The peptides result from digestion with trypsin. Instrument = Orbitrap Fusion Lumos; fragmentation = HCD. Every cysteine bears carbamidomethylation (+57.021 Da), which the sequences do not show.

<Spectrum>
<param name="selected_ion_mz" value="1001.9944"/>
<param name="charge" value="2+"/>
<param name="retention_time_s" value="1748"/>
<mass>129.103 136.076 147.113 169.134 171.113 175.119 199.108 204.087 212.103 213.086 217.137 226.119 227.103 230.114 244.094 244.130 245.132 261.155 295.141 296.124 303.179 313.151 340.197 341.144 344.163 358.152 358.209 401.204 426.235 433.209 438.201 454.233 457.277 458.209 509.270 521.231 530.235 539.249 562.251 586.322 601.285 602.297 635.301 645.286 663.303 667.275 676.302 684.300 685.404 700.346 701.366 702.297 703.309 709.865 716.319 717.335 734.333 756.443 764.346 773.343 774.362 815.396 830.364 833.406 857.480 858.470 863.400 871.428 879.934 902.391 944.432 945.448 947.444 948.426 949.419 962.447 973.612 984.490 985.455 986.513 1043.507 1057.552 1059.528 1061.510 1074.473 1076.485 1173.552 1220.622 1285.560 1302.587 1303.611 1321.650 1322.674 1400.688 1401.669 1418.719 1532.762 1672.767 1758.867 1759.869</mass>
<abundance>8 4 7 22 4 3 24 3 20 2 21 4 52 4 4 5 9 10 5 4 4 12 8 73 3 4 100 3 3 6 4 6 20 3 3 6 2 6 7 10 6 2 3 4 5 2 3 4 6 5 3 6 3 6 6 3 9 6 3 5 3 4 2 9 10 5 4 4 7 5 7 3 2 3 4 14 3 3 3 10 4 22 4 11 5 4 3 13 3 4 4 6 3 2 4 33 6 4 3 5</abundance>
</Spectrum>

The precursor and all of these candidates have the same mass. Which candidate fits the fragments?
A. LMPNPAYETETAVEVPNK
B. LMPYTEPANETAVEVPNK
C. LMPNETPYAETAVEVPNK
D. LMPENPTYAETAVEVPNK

Answer D: LMPENPTYAETAVEVPNK. Matched b and y ions stand at 11 for A, 11 for B, 15 for C and 17 for D.

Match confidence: secure, 99%
Marked peaks:
| m/z | ion |
|---|---|
| 129.103 | y1-H2O |
| 136.076 | imm(Y) |
| 147.113 | y1 |
| 217.137 | a2 |
| 244.130 | y2-NH3 |
| 245.132 | b2 |
| 261.155 | y2 |
| 295.141 | int NPT-H2O |
| 313.151 | int NPT |
| 340.197 | y3-H2O |
| 341.144 | int PEN |
| 358.209 | y3 |
| 401.204 | int ETAV |
| 433.209 | int PTYA |
| 438.201 | int PENP |
| 457.277 | y4 |
| 539.249 | int PENPT |
| 562.251 | int PTYAE |
| 586.322 | y5 |
| 602.297 | y11-NH3^2 |
| 663.303 | int PTYAET |
| 709.865 | y13^2 |
| 857.480 | y8 |
| 871.428 | y16-NH3^2 |
| 879.934 | y16^2 |
| 945.448 | y17^2 |
| 986.513 | y9 |
| 1057.552 | y10 |
| 1220.622 | y11 |
| 1321.650 | y12 |
| 1400.688 | y13-H2O |
| 1401.669 | y13-NH3 |
| 1418.719 | y13 |
| 1532.762 | y14 |
| 1758.867 | y16 |
| 1759.869 | y16 isotope |